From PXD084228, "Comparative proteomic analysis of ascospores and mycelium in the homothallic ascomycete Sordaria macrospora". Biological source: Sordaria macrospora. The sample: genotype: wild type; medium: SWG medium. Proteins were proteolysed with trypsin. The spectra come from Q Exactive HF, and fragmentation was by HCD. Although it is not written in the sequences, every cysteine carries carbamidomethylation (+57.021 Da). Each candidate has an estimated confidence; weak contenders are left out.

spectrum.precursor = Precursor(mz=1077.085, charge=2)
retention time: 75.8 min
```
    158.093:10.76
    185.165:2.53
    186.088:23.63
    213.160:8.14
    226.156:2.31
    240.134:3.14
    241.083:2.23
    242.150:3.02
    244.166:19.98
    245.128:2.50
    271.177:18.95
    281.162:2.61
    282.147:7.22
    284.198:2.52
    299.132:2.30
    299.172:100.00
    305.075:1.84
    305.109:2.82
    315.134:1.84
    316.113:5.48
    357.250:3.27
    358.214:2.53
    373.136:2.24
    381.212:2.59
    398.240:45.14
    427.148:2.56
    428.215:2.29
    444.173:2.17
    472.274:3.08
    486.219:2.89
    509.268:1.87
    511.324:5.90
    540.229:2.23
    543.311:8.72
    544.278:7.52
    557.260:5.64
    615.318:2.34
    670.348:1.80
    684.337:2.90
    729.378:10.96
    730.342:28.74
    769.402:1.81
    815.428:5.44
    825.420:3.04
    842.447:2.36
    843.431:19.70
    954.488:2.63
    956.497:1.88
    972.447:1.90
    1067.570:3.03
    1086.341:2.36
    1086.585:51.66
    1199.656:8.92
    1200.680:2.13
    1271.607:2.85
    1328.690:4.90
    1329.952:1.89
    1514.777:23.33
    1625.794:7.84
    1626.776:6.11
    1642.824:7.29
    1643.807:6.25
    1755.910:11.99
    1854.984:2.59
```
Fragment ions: 244.17 = y(2) +PK, 357.25 = y(3) +I, 472.27 = y(4) +D, 543.31 = y(5) +A, 729.38 = y(7) +GE, 1086.59 = y(10) +PFL, 1199.66 = y(11) +I, 1328.69 = y(12) +E, 1514.78 = y(14) +GE, 1642.82 = y(15) +Q, 1755.91 = y(16) +I, 1854.98 = y(17) +V, 186.09 = b(2) +NA, 299.17 = b(3) +L, 398.24 = b(4) +V, 511.32 = b(5) +I, 954.49 = b(9), 1067.57 = b(10) +I, 226.16 = y(2)-H2O, 1625.79 = y(15)-NH3, 281.16 = b(3)-H2O, 282.15 = b(3)-NH3, 381.21 = b(4)-NH3, 158.09 = a(2), 271.18 = a(3), 185.17 = internal LV-CO, 213.16 = internal LV, 242.15 = internal IQ, 245.13 = internal PF, 284.20 = internal ALV, 316.11 = internal GEE, 358.21 = internal IPF, 373.14 = internal GEAD, 428.22 = internal IQGE, 444.17 = internal QGEE, 544.28 = internal PFLGE, 615.32 = internal PFLGEA
Peptide: NALVIQGEEIPFLGEADIPK (99%)
Modifications: none
Chemical formula: C98H157N23O31
Source protein: DNA damage-inducible protein 1 (SMACR_01698, A0A8S8ZYK0)
Protein positions: 309-328
Organism: Sordaria macrospora